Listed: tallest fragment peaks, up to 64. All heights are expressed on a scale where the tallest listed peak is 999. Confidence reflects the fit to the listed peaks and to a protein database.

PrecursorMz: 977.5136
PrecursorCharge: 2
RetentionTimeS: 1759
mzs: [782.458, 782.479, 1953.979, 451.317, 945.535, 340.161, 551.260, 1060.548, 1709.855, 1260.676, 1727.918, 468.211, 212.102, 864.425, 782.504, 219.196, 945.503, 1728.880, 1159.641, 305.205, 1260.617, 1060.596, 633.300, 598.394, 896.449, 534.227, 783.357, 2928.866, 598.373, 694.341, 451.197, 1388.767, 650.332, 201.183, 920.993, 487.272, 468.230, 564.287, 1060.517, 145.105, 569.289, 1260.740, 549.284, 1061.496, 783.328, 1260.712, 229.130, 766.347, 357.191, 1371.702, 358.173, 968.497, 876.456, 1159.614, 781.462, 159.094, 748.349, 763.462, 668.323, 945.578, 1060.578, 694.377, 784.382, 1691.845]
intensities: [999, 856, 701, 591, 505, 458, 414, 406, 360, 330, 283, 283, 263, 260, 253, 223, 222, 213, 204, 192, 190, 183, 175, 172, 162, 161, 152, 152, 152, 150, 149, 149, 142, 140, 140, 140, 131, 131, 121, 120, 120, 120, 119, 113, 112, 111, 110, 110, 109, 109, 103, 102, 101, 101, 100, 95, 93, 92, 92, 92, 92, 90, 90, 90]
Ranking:
1. (ac)-ALPNQQTVDYPSFK(itraq8), firm
Modifications: acetylation on the N-terminus and an iTRAQ 8-plex tag on K14
Elemental formula: C82[13C]7H136N21[15N]O27
Theoretical neutral mass: 1953.0150 Da
Precursor mass error: -1.2 ppm
Intensity explained: 36%
Bond coverage: 9 of 13
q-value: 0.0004
Residues whose order the peaks leave open: P3-Q6, P11-S12
Marked peaks:
340.161,PNQ internal
358.173,QQT internal
451.317,y1
598.394,y2
694.341,b6
782.479,y4
876.456,b8-H2O
920.993,y13++
945.535,y5
968.497,parent-H2O++
1060.548,y6
1159.641,y7
1260.676,y8
1371.702,y9-NH3
1709.855,y12-H2O
1727.918,y12

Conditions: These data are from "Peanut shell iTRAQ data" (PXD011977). Origin (species): Arachis hypogaea. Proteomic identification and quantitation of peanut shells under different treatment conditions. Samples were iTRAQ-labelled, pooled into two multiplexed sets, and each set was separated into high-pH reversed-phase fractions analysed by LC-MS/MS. Conditions of this sample: run type: fraction series; material: shell; extract: high-pH reversed-phase peptide fraction; itraq channels: mixed treatment conditions. Protease used: trypsin. Acquired on TripleTOF 5600.